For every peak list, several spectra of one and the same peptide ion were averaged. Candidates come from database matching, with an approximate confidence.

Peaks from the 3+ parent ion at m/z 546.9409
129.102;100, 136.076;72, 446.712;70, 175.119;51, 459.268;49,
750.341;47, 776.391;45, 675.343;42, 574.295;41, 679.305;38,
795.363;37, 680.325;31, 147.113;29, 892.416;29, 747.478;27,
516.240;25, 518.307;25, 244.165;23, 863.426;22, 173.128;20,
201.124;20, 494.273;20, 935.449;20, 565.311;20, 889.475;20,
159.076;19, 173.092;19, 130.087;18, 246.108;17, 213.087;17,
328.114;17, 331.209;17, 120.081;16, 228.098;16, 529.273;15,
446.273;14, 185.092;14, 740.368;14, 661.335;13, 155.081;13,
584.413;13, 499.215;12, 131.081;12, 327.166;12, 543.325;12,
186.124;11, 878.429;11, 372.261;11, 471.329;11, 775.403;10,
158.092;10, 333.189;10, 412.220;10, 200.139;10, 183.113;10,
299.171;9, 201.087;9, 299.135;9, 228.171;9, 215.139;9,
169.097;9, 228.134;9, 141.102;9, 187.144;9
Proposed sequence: KGSENYALTTN[Deamidated]QGVR
Match probability: 0.99
Other possibilities: none in contention
Modified residues: deamidation on N11
Elemental formula: C68H111N21O26
Calculated mass: 1637.8009 Da
Explained intensity: 36%
Bonds covered: 10 of 14
Protein match: Catalase HPII (katE, P21179)
Species: Escherichia coli
Assigned peaks:
129.102;100 (unassigned), 136.076;72 (imm Y), 446.712;70 (unassigned), 175.119;51 (y1), 459.268;49 (y4),
750.341;47 (b7), 776.391;45 (y7), 675.343;42 (y6), 574.295;41 (y5), 679.305;38 (b6),
795.363;37 (unassigned), 680.325;31 (unassigned), 147.113;29 (unassigned), 892.416;29 (unassigned), 747.478;27 (unassigned),
516.240;25 (b5), 518.307;25 (unassigned), 244.165;23 (unassigned), 863.426;22 (b8), 173.128;20 (unassigned),
201.124;20 (unassigned), 494.273;20 (unassigned), 935.449;20 (unassigned), 565.311;20 (unassigned), 889.475;20 (y8),
159.076;19 (unassigned), 173.092;19 (unassigned), 130.087;18 (unassigned), 246.108;17 (unassigned), 213.087;17 (unassigned),
328.114;17 (unassigned), 331.209;17 (y3), 120.081;16 (unassigned), 228.098;16 (unassigned), 529.273;15 (unassigned),
446.273;14 (unassigned), 185.092;14 (unassigned), 740.368;14 (unassigned), 661.335;13 (unassigned), 155.081;13 (unassigned),
584.413;13 (unassigned), 499.215;12 (b5-NH3), 131.081;12 (unassigned), 327.166;12 (unassigned), 543.325;12 (unassigned),
186.124;11 (b2), 878.429;11 (unassigned), 372.261;11 (unassigned), 471.329;11 (unassigned), 775.403;10 (unassigned),
158.092;10 (y1-NH3), 333.189;10 (unassigned), 412.220;10 (unassigned), 200.139;10 (unassigned), 183.113;10 (unassigned),
299.171;9 (unassigned), 201.087;9 (unassigned), 299.135;9 (unassigned), 228.171;9 (unassigned), 215.139;9 (unassigned),
169.097;9 (b2-NH3), 228.134;9 (unassigned), 141.102;9 (unassigned), 187.144;9 (unassigned)

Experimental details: The sample was sourced from Escherichia coli. Fragmentation = HCD.